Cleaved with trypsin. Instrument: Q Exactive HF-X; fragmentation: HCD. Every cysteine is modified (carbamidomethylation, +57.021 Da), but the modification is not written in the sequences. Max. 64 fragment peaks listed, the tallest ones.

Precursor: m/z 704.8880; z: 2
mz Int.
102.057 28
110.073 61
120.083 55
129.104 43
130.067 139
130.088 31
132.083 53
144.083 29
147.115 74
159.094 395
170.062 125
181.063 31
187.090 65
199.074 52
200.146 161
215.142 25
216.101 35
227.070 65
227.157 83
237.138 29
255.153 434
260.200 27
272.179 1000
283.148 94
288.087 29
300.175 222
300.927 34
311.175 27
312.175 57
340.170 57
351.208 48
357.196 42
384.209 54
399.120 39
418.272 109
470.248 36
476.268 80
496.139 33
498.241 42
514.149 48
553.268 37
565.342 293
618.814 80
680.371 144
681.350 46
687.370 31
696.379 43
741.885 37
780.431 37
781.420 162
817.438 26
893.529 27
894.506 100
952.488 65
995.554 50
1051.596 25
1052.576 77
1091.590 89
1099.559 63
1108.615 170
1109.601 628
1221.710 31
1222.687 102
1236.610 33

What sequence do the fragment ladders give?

The 2+ precursor at m/z 704.8880 corresponds to a neutral mass of 1407.761 Da.

Reading from the C-terminal end, the y series starts at water plus a proton (19.018):
y1 147.115: +128.097 = K
y2 260.200: +113.085 = L/I
y4 418.272: +158.072 = a gap that could be A + S, or G + T
y5 565.342: +147.070 = F
y6 680.371: +115.029 = a mass that would fit D
y7 781.420: +101.049 = T
y8 894.506: +113.086 = L/I
y9 995.554: +101.048 = T
y10 1052.576: +57.022 = G
y11 1109.601: +57.025 = G
y12 1222.687: +113.086 = L/I
Final y -> MH+: 186.08 = W

b series | from N-terminus | start H+ (1.007):
b2 300.175: +299.168 = a gap that could be L/I + W
b3 357.196: +57.021 = G

Sequence with mass gaps: WLGGTLT<gap 115.029>F<gap 158.072>LK. Leu and Ile weigh the same, so both are written L.

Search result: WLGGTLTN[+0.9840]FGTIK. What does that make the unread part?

N[+0.9840] weighs 115.027, for the gap of 115.029.
GT weighs 158.069, for the gap of 158.072.
Calculated mass 1407.740 Da; observed 1407.761 Da.

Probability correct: 0.99
Peak assignments: imm(F) = 120.083, y1-H2O+ = 129.104, y1-NH3+ = 130.088, y1+ = 147.115, imm(W) = 159.094, internal TL = 215.142, internal GGT = 216.101, y2+ = 260.200, a2+ = 272.179, b2+ = 300.175, b3+ = 357.196, y4+ = 418.272, y5+ = 565.342, y6+ = 680.371, parent-NH3++ = 696.379, y7+ = 781.420, y8+ = 894.506, y9+ = 995.554, y10+ = 1052.576, y11-H2O+ = 1091.590, y11+ = 1109.601, y12+ = 1222.687